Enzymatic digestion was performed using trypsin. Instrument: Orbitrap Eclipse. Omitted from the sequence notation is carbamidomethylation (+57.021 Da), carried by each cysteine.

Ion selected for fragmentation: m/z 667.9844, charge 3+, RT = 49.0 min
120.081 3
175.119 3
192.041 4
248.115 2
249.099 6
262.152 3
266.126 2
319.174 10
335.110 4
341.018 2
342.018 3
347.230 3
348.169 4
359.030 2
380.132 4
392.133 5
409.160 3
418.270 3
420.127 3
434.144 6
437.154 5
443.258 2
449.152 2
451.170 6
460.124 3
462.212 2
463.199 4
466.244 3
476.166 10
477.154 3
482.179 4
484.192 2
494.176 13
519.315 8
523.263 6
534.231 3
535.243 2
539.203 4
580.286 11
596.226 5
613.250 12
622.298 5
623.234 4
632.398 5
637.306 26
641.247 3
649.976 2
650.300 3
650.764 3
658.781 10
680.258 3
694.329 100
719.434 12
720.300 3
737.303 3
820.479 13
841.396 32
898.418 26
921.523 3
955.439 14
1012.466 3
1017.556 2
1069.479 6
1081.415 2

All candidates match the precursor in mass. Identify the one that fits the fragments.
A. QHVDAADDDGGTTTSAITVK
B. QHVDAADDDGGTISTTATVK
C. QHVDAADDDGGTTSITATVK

The peptide is QHVDAADDDGGTTSITATVK (C). Matched fragment ions of the b and y series: 8 for A, 9 for B and 11 for C.

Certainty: 99%
Fragment ions: b(2)-H2O at 248.115; b(2)-NH3 at 249.099; b(2) at 266.126; y(3) at 347.230; b(3)-NH3 at 348.169; y(4) at 418.270; b(4)-H2O at 462.212; b(4)-NH3 at 463.199; b(9) 2+ at 484.192; y(5) at 519.315; b(5)-NH3 at 534.231; b(6) at 622.298; y(6) at 632.398; y(7) at 719.434; b(7)-NH3 at 720.300; y(8) at 820.479; y(9) at 921.523; y(11)-H2O at 1017.556; b(11) at 1081.415